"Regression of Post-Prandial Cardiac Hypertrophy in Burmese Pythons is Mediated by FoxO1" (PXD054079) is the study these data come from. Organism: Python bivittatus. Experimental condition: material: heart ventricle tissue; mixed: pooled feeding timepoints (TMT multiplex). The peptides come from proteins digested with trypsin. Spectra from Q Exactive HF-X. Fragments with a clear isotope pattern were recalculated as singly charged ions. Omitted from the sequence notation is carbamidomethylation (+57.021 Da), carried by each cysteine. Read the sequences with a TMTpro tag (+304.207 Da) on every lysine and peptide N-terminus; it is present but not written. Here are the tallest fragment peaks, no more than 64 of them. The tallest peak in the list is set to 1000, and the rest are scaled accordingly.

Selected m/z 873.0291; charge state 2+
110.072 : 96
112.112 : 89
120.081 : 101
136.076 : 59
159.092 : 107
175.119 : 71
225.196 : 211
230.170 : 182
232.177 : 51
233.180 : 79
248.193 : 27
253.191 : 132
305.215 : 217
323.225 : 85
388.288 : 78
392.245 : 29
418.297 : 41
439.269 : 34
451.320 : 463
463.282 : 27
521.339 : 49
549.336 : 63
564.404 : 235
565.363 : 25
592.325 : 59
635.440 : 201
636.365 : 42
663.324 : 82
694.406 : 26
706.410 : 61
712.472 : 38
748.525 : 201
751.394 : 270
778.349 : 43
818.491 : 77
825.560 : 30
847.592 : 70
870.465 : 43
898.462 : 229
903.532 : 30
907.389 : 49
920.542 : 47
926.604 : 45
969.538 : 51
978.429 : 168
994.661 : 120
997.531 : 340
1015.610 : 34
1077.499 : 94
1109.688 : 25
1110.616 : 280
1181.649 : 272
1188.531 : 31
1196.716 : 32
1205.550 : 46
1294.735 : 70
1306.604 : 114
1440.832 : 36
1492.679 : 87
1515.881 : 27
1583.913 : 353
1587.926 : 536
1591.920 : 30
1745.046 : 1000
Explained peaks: 120.081 is Imm-F, 305.215 is cleaved tag, 451.320 is y1, 521.339 is a2, 549.336 is b2, 564.404 is y2, 635.440 is y3, 636.365 is b3, 748.525 is y4, 751.394 is b4, 847.592 is y5, 870.465 is a5, 898.462 is b5, 969.538 is a6, 994.661 is y6, 997.531 is b6, 1109.688 is y7, 1110.616 is b7, 1181.649 is b8, 1196.716 is y8, 1294.735 is b9, 1745.046 is p
Putative peptide: PFSDFVLALK, confident, 99%
Modifications: only the fixed ones
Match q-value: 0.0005
Source protein: Mitochondrial chaperone BCS1 (LOC103059046, A0A9F5N4Y0)
Position in protein: 2-11
Observed mass: 1744.044 Da